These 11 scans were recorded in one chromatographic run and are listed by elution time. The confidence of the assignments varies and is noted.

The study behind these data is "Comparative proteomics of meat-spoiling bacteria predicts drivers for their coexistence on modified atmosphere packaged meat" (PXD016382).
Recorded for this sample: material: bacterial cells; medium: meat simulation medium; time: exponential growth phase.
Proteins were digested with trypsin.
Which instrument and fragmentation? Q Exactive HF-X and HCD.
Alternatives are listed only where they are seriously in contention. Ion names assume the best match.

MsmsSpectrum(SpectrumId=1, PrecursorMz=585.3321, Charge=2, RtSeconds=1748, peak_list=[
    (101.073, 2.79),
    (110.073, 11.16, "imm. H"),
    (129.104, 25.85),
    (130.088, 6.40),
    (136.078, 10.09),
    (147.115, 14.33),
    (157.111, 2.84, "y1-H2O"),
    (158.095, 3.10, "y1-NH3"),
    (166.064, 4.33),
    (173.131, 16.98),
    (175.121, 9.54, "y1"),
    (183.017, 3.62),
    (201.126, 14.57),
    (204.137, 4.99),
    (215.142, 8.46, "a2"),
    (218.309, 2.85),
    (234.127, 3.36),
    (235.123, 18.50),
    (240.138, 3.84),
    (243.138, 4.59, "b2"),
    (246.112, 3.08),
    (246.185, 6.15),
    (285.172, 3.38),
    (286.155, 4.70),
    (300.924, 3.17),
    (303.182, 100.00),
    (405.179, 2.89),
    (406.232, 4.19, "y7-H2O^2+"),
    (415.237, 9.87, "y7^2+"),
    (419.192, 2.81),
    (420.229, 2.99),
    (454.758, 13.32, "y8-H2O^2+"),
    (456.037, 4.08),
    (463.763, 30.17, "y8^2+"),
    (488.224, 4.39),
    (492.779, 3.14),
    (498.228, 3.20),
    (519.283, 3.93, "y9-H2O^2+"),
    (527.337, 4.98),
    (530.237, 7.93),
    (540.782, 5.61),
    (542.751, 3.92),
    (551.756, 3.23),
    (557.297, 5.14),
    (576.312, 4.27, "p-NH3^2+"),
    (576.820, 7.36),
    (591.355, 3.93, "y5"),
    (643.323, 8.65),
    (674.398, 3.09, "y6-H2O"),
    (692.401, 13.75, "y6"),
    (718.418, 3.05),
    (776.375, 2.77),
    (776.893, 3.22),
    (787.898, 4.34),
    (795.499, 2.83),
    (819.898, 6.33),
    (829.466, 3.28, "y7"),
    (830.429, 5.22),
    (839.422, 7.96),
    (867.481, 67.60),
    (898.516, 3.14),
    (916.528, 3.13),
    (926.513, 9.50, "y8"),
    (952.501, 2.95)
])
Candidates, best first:
  IEPHTLTTTR at M+1 (probable, 90%)
  SLIGRPQDQR (outside chance, 5%)
Modified residues: none
Chemical formula: C50H85N15O17
Cleavages seen: 5 of 9
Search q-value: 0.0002
Order taken from the database: I1-E2, L6-T9

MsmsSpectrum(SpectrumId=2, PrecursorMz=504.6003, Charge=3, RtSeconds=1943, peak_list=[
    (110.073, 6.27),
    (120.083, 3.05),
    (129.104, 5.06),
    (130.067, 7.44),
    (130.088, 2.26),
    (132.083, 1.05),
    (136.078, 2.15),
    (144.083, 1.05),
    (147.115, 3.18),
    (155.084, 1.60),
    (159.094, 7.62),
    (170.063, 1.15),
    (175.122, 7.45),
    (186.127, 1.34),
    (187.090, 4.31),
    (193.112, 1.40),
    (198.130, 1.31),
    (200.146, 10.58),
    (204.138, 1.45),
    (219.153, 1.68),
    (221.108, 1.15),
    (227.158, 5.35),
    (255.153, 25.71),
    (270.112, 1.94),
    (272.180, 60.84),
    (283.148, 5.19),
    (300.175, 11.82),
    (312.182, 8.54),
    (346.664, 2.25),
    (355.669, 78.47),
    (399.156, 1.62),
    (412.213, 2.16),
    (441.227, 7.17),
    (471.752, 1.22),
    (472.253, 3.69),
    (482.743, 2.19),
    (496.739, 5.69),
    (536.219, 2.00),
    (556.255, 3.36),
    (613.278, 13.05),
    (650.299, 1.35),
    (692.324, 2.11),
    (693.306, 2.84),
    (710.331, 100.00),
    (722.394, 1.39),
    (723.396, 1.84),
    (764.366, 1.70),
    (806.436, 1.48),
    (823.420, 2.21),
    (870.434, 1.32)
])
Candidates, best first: unidentified

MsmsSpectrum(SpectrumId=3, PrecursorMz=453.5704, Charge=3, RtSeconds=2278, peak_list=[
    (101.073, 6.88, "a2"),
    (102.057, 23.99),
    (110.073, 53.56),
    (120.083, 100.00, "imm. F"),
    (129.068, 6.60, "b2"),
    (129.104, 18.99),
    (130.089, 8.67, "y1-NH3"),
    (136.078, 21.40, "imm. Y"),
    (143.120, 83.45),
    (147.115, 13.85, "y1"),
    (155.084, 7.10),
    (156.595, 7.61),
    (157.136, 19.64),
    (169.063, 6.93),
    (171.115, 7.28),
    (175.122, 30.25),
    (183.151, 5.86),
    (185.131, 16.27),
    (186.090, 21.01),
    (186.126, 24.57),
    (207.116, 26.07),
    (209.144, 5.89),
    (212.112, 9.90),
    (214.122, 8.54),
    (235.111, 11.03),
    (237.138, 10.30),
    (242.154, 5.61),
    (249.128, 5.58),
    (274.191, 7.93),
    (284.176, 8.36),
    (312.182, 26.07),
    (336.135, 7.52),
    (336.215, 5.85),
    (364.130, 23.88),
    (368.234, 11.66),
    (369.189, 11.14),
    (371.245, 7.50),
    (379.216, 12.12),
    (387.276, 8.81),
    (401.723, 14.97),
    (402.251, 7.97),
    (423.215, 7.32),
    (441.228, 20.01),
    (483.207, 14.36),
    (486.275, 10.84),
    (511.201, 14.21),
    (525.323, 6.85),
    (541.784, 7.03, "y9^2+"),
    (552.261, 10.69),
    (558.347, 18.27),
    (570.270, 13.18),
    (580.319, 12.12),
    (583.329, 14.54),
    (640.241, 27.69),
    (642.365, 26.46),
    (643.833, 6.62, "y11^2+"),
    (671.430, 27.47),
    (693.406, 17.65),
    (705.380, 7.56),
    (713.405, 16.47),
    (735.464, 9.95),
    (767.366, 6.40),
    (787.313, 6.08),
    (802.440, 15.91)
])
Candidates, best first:
  AGFTAERDYLSK at M+1 (uncertain, 40%)

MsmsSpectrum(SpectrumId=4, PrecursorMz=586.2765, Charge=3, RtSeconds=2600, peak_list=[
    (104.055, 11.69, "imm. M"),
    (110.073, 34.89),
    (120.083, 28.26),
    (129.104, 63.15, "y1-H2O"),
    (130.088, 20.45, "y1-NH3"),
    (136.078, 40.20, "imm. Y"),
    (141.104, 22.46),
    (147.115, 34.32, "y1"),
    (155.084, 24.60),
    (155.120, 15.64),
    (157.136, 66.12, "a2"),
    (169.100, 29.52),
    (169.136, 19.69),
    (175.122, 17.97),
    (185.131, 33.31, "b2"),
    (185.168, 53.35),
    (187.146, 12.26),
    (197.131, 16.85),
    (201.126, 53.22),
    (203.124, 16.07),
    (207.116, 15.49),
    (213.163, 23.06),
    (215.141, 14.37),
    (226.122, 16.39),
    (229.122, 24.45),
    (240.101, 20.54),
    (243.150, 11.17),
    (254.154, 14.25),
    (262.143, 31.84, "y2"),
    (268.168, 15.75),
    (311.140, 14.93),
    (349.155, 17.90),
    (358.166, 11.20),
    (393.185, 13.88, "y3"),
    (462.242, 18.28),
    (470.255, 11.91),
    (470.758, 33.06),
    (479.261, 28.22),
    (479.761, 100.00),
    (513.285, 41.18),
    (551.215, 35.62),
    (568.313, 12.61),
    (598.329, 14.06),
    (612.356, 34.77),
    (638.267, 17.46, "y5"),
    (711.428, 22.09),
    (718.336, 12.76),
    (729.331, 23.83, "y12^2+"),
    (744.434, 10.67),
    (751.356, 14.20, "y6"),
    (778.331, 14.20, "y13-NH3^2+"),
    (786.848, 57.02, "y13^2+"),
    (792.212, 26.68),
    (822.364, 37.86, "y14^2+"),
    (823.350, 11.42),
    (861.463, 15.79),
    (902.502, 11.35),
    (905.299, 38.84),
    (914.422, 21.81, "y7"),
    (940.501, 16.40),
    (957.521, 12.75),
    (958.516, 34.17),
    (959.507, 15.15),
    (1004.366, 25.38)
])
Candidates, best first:
  LAN(+0.98)GDENKYINMMDK (probable, 90%)
Modified residues: deamidation on N3
Chemical formula: C73H117N19O27S2
Error: +15.3 ppm
Cleavages seen: 9 of 14
Order taken from the database: G4-K8, N11-M12

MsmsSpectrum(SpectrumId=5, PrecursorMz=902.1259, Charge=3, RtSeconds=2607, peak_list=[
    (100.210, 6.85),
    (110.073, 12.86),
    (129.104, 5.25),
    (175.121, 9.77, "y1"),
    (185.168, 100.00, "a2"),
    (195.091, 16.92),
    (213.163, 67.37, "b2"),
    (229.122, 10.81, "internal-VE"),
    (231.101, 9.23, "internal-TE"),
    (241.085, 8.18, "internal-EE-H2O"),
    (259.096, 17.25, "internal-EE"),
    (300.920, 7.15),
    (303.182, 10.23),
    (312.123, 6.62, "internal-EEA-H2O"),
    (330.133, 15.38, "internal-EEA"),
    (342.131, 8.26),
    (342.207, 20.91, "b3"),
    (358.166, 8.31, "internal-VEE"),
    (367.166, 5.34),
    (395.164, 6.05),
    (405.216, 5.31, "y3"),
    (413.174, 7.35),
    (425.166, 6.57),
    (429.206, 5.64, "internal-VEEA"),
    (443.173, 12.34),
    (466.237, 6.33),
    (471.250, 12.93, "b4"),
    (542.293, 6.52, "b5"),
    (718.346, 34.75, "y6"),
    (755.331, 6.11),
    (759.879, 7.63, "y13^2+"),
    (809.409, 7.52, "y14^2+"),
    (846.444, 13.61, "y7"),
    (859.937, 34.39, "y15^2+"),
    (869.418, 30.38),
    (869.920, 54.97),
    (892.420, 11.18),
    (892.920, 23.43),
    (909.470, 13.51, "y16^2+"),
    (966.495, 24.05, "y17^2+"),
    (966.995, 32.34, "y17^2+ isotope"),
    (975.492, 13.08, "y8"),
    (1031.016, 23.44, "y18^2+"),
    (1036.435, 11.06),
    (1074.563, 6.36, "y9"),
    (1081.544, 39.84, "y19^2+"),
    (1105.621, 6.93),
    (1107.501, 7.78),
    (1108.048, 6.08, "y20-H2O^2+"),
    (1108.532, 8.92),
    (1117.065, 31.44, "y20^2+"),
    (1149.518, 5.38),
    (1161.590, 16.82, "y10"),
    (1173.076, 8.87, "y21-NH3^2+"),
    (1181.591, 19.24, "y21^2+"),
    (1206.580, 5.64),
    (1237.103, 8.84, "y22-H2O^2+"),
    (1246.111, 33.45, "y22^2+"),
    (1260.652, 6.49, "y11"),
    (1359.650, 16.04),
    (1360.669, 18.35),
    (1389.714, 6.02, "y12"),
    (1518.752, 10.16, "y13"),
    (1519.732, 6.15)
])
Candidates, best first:
  LVEEATENVTVEEVSVEKPSETER at M+1 (secure, 99%)
Modified residues: none
Chemical formula: C113H187N29O47
Cleavages seen: 19 of 23
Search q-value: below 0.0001
Order taken from the database: L1-V2, P19-E21, T22-E23

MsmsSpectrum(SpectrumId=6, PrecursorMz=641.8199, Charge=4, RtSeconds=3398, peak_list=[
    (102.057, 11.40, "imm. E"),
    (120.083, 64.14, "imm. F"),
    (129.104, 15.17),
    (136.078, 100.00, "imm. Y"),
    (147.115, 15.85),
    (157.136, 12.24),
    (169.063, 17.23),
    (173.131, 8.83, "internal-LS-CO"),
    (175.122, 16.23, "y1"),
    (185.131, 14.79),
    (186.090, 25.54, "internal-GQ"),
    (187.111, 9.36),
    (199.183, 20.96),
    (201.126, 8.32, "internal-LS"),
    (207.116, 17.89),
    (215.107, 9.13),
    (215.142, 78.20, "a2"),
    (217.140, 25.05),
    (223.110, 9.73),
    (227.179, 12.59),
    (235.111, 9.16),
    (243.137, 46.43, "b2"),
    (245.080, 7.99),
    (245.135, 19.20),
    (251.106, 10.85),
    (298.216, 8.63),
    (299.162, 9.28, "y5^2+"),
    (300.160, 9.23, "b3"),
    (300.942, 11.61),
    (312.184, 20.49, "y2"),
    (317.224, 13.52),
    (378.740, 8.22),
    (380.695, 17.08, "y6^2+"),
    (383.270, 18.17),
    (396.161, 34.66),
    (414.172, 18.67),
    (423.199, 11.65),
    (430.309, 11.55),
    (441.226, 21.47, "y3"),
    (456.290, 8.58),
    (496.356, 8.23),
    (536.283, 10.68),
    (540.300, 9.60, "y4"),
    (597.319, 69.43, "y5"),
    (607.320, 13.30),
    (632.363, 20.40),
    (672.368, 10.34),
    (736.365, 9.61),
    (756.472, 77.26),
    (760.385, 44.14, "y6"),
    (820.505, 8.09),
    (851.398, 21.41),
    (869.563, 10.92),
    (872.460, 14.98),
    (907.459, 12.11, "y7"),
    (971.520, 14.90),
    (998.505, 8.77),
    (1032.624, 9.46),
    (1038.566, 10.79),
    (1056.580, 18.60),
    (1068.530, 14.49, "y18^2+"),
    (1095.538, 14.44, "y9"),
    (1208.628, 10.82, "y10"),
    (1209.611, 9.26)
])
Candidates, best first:
  LEGQSNETIM(+15.99)HVLSTFYGVEHR at M+1 (probable, 85%)
  LEGQSNETIMH(+15.99)VLSTFYGVEHR at M+1 (outside chance, 5%)
Modified residues: oxidation on M10
Chemical formula: C111H171N31O37S
Cleavages seen: 12 of 21
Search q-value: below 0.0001
Order taken from the database: L1-E2, S5-V12, S14-T15

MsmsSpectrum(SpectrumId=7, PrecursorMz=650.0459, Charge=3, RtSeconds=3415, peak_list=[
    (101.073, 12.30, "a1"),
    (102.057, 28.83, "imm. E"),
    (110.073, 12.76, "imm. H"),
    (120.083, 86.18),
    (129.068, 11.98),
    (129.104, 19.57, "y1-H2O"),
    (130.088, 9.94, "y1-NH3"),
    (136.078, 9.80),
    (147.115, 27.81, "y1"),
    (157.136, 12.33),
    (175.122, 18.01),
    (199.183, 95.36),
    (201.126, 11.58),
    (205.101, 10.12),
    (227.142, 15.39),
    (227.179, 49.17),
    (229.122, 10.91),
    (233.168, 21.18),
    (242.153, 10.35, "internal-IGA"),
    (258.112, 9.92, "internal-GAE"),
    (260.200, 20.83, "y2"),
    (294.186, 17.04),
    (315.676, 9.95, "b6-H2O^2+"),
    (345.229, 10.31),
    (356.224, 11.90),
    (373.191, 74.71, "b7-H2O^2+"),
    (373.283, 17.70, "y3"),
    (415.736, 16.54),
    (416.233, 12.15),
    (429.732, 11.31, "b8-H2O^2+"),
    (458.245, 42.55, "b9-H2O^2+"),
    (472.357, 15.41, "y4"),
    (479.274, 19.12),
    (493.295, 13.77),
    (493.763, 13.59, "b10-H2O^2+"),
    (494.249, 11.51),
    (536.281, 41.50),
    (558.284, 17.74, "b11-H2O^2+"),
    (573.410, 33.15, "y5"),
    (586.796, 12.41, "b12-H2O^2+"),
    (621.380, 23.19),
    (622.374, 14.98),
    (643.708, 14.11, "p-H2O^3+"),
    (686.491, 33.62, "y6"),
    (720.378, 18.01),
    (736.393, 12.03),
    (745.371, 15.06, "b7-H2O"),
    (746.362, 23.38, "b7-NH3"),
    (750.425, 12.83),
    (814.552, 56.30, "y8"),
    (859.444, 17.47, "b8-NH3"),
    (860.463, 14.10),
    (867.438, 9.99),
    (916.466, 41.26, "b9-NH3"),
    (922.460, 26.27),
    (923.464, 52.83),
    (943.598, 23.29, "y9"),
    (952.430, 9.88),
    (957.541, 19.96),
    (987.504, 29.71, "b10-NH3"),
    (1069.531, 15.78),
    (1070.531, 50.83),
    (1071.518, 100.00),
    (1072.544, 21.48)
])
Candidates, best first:
  QPITAHDIGAEGALTVLLK at M+1 (probable, 90%)
Modified residues: none
Chemical formula: C87H147N23O27
Cleavages seen: 8 of 18
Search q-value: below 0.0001
Order taken from the database: Q1-A10, G12-A13

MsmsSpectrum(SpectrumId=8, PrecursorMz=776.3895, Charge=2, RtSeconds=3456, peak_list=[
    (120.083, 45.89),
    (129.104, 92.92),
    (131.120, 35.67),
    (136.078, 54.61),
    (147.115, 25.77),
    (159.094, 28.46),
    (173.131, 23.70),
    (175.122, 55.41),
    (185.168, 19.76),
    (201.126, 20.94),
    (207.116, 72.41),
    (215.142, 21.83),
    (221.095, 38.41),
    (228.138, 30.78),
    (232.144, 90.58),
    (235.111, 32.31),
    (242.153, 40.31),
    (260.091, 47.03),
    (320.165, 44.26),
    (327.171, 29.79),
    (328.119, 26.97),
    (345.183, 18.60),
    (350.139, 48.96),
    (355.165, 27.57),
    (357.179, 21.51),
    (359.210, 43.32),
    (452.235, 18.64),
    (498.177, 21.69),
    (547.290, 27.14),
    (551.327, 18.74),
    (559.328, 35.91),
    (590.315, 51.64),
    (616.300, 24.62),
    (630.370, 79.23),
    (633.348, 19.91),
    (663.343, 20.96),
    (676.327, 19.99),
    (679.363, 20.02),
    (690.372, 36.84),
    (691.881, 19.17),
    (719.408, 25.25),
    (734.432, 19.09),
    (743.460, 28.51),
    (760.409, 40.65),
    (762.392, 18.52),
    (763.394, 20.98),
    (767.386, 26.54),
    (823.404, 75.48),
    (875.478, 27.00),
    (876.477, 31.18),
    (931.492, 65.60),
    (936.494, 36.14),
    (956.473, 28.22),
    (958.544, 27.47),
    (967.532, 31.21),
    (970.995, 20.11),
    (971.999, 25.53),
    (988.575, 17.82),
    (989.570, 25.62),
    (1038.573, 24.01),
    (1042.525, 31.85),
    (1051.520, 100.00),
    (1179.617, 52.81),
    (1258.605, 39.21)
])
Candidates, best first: unidentified

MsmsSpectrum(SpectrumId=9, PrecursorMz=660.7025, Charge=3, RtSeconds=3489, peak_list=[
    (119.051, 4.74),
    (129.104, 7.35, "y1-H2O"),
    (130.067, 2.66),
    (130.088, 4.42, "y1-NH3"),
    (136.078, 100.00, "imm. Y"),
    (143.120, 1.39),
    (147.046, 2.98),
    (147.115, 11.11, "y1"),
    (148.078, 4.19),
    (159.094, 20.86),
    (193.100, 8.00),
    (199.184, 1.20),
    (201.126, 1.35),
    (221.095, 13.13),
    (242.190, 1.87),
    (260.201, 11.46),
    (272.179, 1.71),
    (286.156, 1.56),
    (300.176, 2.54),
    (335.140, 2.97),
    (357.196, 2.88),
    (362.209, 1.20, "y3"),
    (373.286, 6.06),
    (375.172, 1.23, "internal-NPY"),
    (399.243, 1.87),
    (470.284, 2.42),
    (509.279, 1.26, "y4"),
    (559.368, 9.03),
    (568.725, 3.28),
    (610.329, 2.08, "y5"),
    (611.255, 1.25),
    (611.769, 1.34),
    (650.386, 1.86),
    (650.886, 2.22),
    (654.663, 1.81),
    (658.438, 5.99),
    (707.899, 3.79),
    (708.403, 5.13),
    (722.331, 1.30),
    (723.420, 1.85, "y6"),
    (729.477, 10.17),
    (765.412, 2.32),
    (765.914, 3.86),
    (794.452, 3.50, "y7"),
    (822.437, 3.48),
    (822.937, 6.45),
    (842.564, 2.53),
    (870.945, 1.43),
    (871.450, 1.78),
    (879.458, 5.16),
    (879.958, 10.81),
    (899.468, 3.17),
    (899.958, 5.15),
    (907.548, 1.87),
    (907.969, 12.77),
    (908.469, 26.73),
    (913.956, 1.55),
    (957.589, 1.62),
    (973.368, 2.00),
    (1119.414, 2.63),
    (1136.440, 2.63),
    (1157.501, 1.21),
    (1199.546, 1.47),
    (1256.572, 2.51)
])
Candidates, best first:
  EKNVNPYNILAITFTNK at M+1 (favoured, 80%)

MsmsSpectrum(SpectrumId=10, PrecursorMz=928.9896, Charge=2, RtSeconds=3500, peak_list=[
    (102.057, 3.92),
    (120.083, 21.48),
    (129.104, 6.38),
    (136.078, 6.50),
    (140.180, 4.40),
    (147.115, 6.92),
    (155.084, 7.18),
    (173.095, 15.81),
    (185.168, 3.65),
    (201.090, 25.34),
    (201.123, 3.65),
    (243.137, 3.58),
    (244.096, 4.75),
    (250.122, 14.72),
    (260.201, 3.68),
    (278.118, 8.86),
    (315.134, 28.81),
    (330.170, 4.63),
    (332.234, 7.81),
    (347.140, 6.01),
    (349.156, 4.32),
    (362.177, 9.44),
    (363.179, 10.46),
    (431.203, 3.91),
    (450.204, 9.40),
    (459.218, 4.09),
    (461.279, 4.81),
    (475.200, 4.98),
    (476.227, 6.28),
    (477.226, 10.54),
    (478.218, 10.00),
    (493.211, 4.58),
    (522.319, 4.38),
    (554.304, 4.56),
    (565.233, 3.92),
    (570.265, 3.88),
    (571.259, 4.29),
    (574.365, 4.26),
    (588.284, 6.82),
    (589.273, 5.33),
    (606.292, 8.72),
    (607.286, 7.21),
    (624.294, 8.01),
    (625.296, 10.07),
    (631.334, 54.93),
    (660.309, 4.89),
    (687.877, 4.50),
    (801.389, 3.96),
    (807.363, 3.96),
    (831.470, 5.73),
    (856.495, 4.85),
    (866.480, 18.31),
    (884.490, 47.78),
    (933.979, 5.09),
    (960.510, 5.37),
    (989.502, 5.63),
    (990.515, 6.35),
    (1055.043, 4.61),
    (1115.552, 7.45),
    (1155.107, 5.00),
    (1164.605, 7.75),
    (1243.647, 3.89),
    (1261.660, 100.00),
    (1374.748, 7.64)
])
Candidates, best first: no confident match

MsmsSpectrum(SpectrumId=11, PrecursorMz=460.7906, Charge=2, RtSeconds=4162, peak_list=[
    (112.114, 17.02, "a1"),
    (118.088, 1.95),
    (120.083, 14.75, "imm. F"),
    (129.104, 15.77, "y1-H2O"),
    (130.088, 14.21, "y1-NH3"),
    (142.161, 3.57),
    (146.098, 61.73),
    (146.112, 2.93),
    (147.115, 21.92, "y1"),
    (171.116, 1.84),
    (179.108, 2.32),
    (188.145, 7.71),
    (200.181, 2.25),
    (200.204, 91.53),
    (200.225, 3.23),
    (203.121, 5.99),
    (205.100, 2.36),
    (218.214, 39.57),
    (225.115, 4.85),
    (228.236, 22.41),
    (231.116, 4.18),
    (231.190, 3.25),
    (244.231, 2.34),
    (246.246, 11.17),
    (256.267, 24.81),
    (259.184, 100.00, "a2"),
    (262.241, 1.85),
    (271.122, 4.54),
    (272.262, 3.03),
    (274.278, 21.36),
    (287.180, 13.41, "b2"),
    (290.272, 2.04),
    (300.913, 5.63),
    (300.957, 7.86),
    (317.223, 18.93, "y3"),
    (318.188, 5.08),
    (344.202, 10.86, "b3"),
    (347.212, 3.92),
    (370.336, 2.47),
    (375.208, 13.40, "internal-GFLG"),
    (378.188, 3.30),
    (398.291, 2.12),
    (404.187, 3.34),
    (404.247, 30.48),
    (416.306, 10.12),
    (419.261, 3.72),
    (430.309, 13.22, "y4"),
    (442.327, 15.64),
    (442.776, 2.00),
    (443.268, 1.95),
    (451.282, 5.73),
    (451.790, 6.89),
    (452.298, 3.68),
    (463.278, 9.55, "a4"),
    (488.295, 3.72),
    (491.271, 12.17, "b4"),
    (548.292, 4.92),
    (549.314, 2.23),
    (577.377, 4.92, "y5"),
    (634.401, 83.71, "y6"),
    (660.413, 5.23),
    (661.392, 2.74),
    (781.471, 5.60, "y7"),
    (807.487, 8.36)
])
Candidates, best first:
  (+26.02)-LFGFLGLK (probable, 85%)
Modified residues: an acetaldehyde adduct on the N-terminus
Error: +14.7 ppm
Cleavages seen: 6 of 7
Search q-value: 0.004
Order taken from the database: G6-L7